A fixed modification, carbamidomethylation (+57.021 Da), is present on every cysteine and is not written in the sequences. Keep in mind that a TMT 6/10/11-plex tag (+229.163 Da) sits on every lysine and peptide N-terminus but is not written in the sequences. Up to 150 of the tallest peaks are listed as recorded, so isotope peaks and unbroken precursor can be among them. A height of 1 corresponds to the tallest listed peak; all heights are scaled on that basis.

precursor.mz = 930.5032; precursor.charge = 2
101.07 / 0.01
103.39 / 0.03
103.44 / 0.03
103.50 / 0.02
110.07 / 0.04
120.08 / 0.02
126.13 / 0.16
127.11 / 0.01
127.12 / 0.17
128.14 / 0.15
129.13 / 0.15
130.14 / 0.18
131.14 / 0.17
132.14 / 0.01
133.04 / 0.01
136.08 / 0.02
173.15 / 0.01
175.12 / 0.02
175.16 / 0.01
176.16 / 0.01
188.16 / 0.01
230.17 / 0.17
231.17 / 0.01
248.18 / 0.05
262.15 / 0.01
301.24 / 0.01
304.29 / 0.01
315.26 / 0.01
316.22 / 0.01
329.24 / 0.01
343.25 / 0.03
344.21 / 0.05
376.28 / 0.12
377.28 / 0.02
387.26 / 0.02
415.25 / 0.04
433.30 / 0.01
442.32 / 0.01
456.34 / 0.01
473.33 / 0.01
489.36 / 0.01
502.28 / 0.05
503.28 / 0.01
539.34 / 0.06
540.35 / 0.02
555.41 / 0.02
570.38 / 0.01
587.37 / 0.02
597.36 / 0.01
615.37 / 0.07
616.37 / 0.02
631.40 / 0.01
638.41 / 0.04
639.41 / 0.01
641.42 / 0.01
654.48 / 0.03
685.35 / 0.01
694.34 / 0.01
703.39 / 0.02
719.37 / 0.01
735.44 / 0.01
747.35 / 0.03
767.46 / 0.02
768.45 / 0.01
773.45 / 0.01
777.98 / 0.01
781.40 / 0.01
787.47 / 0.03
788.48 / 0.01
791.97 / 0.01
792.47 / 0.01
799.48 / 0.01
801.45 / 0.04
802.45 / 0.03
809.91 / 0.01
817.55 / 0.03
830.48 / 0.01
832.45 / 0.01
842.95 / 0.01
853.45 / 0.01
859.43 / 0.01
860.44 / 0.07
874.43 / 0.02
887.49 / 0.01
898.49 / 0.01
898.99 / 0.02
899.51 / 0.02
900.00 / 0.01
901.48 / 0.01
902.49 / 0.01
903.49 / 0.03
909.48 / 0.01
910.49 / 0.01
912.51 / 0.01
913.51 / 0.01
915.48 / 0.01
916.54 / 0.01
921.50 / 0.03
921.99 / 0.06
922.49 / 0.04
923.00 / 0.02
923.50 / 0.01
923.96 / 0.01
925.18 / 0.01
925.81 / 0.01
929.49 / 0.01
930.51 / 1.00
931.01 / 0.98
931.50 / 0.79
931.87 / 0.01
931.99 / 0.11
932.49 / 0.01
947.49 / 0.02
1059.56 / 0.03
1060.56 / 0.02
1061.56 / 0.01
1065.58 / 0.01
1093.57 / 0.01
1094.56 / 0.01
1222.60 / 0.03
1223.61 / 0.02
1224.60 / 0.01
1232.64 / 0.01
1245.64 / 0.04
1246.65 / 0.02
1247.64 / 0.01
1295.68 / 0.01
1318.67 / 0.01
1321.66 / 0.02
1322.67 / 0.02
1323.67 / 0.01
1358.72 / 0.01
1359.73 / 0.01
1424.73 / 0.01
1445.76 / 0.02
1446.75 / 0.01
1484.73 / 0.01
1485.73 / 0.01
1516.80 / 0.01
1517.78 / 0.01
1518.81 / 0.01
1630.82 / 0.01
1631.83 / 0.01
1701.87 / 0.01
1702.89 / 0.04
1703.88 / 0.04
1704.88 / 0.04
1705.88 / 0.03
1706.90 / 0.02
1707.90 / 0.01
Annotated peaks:
376.28	y1
539.34	y2
638.41	y3
767.46	y4
1059.56	y6
1245.64	y7
1358.72	y8
1445.76	y9
1516.80	y10
344.21	b1
415.25	b2
502.28	b3
615.37	b4
801.45	b5
1222.60	b8
1321.66	b9
1484.73	b10
912.51	y5-H2O
597.36	b4-H2O
316.22	a1
387.26	a2
587.37	a4
773.45	a5
921.50	precursor-H2O++
921.99	precursor-NH3++
930.51	precursor++
136.08	imm(Y)
230.17	cleaved tag
126.13	reporter
127.12	reporter
128.14	reporter
129.13	reporter
130.14	reporter
131.14	reporter
132.14	reporter isotope
231.17	cleaved tag isotope
377.28	y1 isotope
503.28	b3 isotope
540.35	y2 isotope
616.37	b4 isotope
639.41	y3 isotope
768.45	y4 isotope
802.45	b5 isotope
922.49	precursor-NH3++ isotope
923.00	precursor-NH3++ 2nd isotope
923.50	precursor-NH3++ 3rd isotope
931.01	precursor++ isotope
1223.61	b8 isotope
1246.65	y7 isotope
1322.67	b9 isotope
1323.67	b9 2nd isotope
1359.73	y8 isotope
1485.73	b10 isotope
Call: NASLWEYEVYK (confident)
Modifications: only the fixed ones | Molecular formula: C82[13C]8H132N16[15N]2O24 | Monoisotopic mass: 1858.9871 Da | Mass error: +2.6 ppm | Intensity explained: 65% | Backbone bonds with an ion: 9 of 10

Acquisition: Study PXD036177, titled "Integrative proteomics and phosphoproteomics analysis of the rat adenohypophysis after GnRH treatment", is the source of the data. The sample derives from Rattus norvegicus. The sample: material: adenohypophysis; multiplexed conditions: negative control and GnRH (gonadorelin) treated. Proteins were digested with trypsin. Precursors were fragmented using HCD; instrument: Q Exactive HF.